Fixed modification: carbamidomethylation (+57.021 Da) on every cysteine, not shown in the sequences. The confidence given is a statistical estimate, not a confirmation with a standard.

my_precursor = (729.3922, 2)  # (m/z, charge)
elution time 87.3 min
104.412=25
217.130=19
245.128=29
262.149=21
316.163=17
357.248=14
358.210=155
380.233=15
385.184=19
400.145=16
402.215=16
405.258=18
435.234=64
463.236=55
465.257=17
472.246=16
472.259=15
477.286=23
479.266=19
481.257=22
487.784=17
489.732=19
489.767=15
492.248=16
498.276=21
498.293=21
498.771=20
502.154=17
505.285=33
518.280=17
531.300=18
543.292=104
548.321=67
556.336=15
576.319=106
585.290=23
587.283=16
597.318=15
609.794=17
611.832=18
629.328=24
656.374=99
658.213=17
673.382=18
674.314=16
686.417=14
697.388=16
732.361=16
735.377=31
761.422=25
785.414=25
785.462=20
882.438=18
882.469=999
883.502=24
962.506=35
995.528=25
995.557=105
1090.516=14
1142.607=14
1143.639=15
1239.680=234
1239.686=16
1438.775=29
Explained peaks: 472.246 y4, 543.292 y5, 656.374 y6, 785.414 y7, 882.469 y8, 995.557 y9, 498.276 y9++, 1142.607 y10, 1239.680 y11, 316.163 b3, 463.236 b4, 576.319 b5, 673.382 b6, 489.767 y9-NH3++, 611.832 y11-NH3++, 548.321 a5, 245.128 PF internal, 358.210 PFL internal, 697.388 PFLPEI internal
Proposed sequence: FAPFLPEIAAPER
Posterior probability: 99%
Modified residues: none | Calculated mass: 1456.7715 Da | Precursor mass error: -1.1 ppm | From protein: Protein transport protein sec61 subunit alpha (sec61, P79088) | Location: 13-25 | Residues the ladder does not order: F1-A2, A10-R13

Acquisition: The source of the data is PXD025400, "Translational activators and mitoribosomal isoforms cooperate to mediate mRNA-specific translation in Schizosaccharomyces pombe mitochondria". Material from Schizosaccharomyces pombe 927 was analysed. Peptides were produced with trypsin as the protease. Data acquired on timsTOF Pro.